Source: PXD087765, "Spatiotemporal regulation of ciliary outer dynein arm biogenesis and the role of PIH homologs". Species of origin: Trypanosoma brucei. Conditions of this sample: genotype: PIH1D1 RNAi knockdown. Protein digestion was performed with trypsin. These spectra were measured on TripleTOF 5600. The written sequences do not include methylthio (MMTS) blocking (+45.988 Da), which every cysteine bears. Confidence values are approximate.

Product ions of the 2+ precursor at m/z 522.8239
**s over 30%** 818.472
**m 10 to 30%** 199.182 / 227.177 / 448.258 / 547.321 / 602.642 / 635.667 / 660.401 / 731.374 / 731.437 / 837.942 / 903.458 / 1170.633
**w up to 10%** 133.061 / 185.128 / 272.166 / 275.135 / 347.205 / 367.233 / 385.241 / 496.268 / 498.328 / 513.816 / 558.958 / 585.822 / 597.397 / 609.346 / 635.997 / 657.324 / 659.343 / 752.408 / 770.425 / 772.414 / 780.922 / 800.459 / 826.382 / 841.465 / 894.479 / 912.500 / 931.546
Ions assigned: y3 +ATR 347.205, y4 +T 448.258, y5 +V 547.321, y6 +L 660.401, y7 +A 731.437, y8 +S 818.472, y9 +L 931.546, b2 +LL 227.177, b4 +SA 385.241, b5 +L 498.328, b6 +V 597.397, y8-18 800.459, b4-18 367.233, a2 199.182, prec-18^2+ 513.816, internal AL 185.128
Proposed sequence: LLSALVTATR (confidence 99%)
Chemical formula: C46H85N13O14
Cleavages seen: 7 of 9
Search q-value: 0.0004
Protein's organism: Trypanosoma brucei
Precursor neutral mass: 1043.633 Da